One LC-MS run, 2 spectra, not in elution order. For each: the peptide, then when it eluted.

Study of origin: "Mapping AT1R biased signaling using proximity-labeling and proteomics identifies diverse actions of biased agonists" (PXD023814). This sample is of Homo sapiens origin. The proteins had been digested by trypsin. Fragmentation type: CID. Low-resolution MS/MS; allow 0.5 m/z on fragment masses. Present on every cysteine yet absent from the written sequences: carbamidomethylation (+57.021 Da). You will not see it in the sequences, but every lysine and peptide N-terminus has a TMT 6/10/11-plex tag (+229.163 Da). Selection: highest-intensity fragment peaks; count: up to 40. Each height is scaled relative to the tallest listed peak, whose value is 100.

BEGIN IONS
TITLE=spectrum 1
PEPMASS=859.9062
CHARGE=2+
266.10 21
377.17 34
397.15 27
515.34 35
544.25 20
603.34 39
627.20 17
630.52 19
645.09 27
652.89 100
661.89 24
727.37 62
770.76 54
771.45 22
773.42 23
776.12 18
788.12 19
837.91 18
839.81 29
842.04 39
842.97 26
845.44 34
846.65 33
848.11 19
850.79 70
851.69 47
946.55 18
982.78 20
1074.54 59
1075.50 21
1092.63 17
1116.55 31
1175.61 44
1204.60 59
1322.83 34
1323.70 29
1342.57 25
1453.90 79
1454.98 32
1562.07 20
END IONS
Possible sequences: {"FPEELTQTFMSC": "99%"}
Marked peaks: 266.10 is y2+ | 377.17 is b1+ | 397.15 is y3+ | 544.25 is y4+ | 603.34 is b3+ | 627.20 is y5-H2O+ | 645.09 is y5+ | 773.42 is y6+ | 845.44 is b5+ | 850.79 is parent-H2O++ | 946.55 is b6+ | 1074.54 is b7+ | 1075.50 is b7+ isotope | 1116.55 is y9+ | 1175.61 is b8+ | 1322.83 is b9+ | 1323.70 is b9+ isotope | 1342.57 is y11+
Elution time: 70.1 minutes

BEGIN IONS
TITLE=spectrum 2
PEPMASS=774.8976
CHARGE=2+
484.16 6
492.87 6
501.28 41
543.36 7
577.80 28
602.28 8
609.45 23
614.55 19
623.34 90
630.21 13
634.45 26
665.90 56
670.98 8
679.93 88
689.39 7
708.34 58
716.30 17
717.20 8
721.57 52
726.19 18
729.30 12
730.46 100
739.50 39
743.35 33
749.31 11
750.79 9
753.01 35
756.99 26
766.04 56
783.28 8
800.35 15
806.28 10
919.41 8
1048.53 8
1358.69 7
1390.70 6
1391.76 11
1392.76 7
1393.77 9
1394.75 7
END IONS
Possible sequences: {"RDELGPSTCLTA": "99%"}
Marked peaks: 484.16 is b2-NH3+ | 492.87 is b7++ | 501.28 is b2+ | 543.36 is b8++ | 602.28 is a3+ | 623.34 is b9++ | 630.21 is b3+ | 679.93 is b10++ | 726.19 is b4-NH3+ | 730.46 is b11++ | 743.35 is b4+ | 749.31 is y7+ | 766.04 is parent-H2O++ | 783.28 is b5-NH3+ | 800.35 is b5+ | 806.28 is y8+ | 919.41 is y9+ | 1048.53 is y10+ | 1358.69 is b10+
Elution time: 17.6 minutes